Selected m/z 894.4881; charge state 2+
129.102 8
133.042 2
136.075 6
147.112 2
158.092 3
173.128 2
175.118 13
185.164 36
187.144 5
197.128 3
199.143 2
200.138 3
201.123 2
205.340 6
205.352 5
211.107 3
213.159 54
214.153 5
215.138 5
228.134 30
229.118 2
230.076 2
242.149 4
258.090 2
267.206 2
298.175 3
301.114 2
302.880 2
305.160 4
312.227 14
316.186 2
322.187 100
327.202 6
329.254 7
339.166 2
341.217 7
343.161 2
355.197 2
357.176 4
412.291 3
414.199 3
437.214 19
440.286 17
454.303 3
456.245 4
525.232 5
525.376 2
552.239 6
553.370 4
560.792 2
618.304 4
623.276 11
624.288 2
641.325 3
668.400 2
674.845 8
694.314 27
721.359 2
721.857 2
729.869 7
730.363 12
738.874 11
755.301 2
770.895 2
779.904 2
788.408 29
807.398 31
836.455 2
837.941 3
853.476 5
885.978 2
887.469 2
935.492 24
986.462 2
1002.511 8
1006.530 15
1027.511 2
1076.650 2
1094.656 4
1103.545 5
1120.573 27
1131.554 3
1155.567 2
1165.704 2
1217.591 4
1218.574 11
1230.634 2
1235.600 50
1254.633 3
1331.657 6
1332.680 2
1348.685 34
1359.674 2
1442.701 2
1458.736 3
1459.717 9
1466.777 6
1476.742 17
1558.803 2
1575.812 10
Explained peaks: y1 175.118 | y2 322.187 | y3 437.214 | y4 552.239 | y5 623.276 | y6 694.314 | y7 807.398 | y8 935.492 | y9 1006.530 | y10 1120.573 | y10++ 560.792 | y11 1235.600 | y11++ 618.304 | y12 1348.685 | y12++ 674.845 | y13 1476.742 | y13++ 738.874 | y14 1575.812 | y14++ 788.408 | y15++ 837.941 | b2 213.159 | b3 312.227 | b4 440.286 | b5 553.370 | b6 668.400 | b8 853.476 | b10 1094.656 | b14 1466.777 | y1-NH3 158.092 | y2-NH3 305.160 | y10-NH3 1103.545 | y11-H2O 1217.591 | y11-NH3 1218.574 | y12-NH3 1331.657 | y13-H2O 1458.736 | y13-NH3 1459.717 | y13-H2O++ 729.869 | y13-NH3++ 730.363 | b8-NH3 836.455 | b10-H2O 1076.650 | a2 185.164 | a4 412.291 | a5 525.376 | precursor-NH3++ 885.978 | int. VV 199.143 | int. AK 200.138 | int. ID-CO 201.123 | int. QI-CO 214.153 | int. VQ 228.134 | int. ID 229.118 | int. DN 230.076 | int. QI 242.149 | int. DNA 301.114 | int. VVQ 327.202 | int. VQI 341.217 | int. IDN 343.161 | int. QID 357.176 | int. IDNA 414.199 | int. VQID 456.245
Candidates, best first:
1) LVVQIDNAKLAADDFR (very strong, 99%)
Chemical formula: C79H130N22O25
Calculated mass: 1786.9577 Da
Precursor error: +2.2 ppm
Backbone bonds with an ion: 15 of 15
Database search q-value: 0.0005
Neutral mass: 1786.962 Da
Order taken from the database: none

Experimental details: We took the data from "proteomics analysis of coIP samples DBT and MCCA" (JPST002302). The origin of the sample is Mus musculus. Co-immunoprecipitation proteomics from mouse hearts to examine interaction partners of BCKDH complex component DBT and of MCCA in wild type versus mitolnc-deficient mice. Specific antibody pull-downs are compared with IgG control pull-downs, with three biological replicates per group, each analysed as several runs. Sample details: treatment: anti-MCCA antibody pull-down. Proteins were subjected to digestion with trypsin. The instrument was Q Exactive, and the fragmentation method was HCD.